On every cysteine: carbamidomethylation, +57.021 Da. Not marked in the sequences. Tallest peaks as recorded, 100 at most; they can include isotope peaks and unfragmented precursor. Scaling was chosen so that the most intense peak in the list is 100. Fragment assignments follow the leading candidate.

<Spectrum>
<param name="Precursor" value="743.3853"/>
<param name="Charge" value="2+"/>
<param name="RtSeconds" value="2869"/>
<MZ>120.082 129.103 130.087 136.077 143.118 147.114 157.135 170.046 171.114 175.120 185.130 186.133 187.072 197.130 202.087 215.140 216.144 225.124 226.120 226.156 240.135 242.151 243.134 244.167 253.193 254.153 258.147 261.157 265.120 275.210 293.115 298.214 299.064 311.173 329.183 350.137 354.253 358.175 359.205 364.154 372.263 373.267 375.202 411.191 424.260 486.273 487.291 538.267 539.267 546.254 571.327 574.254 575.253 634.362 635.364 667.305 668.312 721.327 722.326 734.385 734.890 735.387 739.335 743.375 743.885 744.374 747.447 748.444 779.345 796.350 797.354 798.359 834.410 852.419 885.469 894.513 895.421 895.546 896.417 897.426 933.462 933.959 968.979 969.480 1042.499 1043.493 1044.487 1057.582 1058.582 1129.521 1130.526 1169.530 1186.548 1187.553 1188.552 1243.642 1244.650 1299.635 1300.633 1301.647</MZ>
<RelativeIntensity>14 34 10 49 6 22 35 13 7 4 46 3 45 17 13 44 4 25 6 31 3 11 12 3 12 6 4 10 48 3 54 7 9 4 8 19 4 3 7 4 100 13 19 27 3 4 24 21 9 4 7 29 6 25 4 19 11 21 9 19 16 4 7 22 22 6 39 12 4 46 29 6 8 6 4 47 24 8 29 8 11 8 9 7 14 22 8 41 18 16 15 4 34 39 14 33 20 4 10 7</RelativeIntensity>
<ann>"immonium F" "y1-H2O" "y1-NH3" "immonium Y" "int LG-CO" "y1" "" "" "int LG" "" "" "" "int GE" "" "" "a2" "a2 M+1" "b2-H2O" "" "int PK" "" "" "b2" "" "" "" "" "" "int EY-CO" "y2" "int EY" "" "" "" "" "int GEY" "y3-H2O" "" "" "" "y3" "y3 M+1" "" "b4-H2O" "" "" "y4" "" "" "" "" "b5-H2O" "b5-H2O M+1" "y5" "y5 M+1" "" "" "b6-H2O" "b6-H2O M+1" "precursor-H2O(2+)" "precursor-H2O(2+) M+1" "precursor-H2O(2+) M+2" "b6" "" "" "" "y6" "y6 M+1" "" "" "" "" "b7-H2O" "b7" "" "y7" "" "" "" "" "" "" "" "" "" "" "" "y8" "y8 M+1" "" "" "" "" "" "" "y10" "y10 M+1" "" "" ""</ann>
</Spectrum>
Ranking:
- ELGEYFLFDPKK	0.90
Modifications: none | Share of listed intensity explained: 56% | Cleavages seen: 9 of 11 | Protein match: Protein diaphanous homolog 1 (DIAPH1, O60610) | Location: 1117-1128 | Organism: Homo sapiens | Residues whose order the peaks leave open: E1-L2, G3-E4
Probable second peptide in the scan: LALGSFVEEYNNK, charge 2, m/z 742.38; its peaks: b2 185.130, y2 261.157, b3 298.214, y3 375.202, y4 538.267, y5 667.305, y6 796.350, y7 895.421, y9 1129.521, y10 1186.548, y11 1299.635

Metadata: Species of origin: Homo sapiens. Enzymatic digestion was performed using trypsin. Ions fragmented via HCD.